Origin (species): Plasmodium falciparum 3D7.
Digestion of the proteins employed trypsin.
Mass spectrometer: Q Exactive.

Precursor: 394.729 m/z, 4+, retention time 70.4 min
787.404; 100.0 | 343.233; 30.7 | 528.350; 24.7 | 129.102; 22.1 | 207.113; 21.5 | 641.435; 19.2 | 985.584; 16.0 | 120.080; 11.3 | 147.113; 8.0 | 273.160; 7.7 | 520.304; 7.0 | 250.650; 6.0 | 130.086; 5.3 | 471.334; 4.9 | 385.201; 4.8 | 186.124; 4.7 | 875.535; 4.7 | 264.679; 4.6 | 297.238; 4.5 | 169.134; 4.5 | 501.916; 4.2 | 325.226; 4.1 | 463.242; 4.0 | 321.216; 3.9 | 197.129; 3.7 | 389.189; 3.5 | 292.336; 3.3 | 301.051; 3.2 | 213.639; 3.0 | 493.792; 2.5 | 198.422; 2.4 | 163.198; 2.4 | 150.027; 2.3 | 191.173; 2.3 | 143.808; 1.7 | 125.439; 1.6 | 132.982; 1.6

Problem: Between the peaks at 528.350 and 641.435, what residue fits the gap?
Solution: Peak-to-peak difference 113.085; matches leucine or isoleucine (L/I), residue mass 113.084.

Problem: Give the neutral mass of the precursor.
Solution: (m/z − 1.00728) × 4 = 1574.887 Da.

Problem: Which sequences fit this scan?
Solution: MKEIAQSFLGKPVK [99%]

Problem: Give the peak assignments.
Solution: 147.113 (y1), 343.233 (y3), 471.334 (y4), 528.350 (y5), 264.679 (y5^2+), 641.435 (y6), 875.535 (y8), 389.189 (b3), 129.102 (y1-H2O), 130.086 (y1-NH3), 325.226 (y3-H2O), 985.584 (y9-H2O), 493.792 (y9-NH3^2+), 120.080 (immonium F)

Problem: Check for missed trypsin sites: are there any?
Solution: Yes: after K2 (1 in all).

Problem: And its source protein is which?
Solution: Endoplasmic reticulum chaperone BIP (PF3D7_0917900, Q8I2X4), residues 151 to 164.